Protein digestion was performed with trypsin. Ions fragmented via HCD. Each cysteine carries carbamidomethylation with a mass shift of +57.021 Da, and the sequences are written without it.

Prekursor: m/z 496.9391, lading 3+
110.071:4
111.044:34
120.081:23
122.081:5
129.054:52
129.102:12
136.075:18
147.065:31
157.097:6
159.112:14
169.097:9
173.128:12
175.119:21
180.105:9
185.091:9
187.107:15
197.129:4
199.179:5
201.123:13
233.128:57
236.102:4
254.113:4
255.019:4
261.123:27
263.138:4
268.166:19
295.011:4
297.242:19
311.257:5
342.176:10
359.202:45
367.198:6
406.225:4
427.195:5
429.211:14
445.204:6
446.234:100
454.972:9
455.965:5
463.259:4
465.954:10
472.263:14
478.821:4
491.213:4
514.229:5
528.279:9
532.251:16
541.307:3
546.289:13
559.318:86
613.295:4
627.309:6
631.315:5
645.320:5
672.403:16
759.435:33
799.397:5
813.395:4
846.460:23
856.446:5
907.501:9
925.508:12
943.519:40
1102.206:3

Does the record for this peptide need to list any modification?
The answer is no.

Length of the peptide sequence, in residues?
It has 14 residues.

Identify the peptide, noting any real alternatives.
VSVPYPSSLLSPSR (confidence 0.99)

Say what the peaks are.
immonium Y at 136.075, int. PS-CO at 157.097, a2 at 159.112, b2-H2O at 169.097, int. SL-CO at 173.128, y1 at 175.119, y3++ at 180.105, int. PS at 185.091, b2 at 187.107, int. VP at 197.129, int. SL at 201.123, int. PY-CO at 233.128, int. PY at 261.123, b3-H2O at 268.166, y3-NH3 at 342.176, y3 at 359.202, y4-NH3 at 429.211, int. PYPS at 445.204, y4 at 446.234, y9-H2O++ at 463.259, y9++ at 472.263, b5-H2O at 528.279, y5-H2O at 541.307, b5 at 546.289, y5 at 559.318, int. PYPSSL at 645.320, y6 at 672.403, y7 at 759.435, b8-H2O at 799.397, y8 at 846.460, y9-H2O at 925.508, y9 at 943.519

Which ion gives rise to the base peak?
m/z 446.234 is labelled y4, which refers to the last 4 residues (SPSR), charge 1+.

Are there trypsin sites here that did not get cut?
No missed sites.

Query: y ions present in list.
y1, y3, y4, y5, y6, y7, y8 and y9.